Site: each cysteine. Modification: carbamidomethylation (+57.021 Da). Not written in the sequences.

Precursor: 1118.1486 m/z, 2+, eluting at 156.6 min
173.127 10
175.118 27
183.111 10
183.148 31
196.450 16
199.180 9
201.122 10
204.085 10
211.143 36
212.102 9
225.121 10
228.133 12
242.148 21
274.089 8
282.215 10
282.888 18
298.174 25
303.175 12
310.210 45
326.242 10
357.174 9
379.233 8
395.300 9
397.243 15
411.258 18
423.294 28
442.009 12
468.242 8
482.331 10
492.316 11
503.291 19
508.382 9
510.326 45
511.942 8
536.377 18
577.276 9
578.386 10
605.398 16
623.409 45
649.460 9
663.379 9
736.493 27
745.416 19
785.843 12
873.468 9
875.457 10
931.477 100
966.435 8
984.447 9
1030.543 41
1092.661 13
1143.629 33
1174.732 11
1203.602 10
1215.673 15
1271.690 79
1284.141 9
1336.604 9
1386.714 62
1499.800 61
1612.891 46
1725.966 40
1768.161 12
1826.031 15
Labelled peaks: {"y1 +R": 175.118, "y2 +Q": 303.175, "y4 +TV": 503.291, "y6 +LE": 745.416, "y8 +GE": 931.477, "y9 +V": 1030.543, "y10 +L": 1143.629, "y12 +GA": 1271.690, "y13 +D": 1386.714, "y14 +L": 1499.800, "y15 +L": 1612.891, "y16 +L": 1725.966, "b2 +LS": 201.122, "b3 +P": 298.174, "b4 +L": 411.258, "b5 +V": 510.326, "b6 +L": 623.409, "b7 +L": 736.493, "b11": 1092.661, "b2-H2O": 183.111, "b5-H2O": 492.316, "b6-H2O": 605.398, "a2": 173.127, "a5": 482.331, "int(PL-CO)": 183.148, "int(PL)": 211.143, "int(VQ)": 228.133, "int(GAL)": 242.148, "int(PLV)": 310.210, "int(LVL)": 326.242, "int(LDGA)": 357.174, "int(SPLV)": 397.243, "int(PLVL)": 423.294, "int(PLVLL)": 536.377, "int(PLVLLL)": 649.460}
First choice: LSPLVLLLDGALVGELETVQR
Confidence: very strong, 99%
Mods: none | Formula: C101H175N25O31 | Precursor error: -2.7 ppm | Intensity explained: 77% | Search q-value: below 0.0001 | Protein's organism: Sparus aurata | Precursor neutral mass: 2234.283 Da

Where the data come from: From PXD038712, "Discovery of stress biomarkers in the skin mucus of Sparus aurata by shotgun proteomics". The sample was taken from Sparus aurata. Recorded for this sample: material: skin mucus; treatment: repeated net-handling. Protease for the digest: trypsin. The instrument was Q Exactive.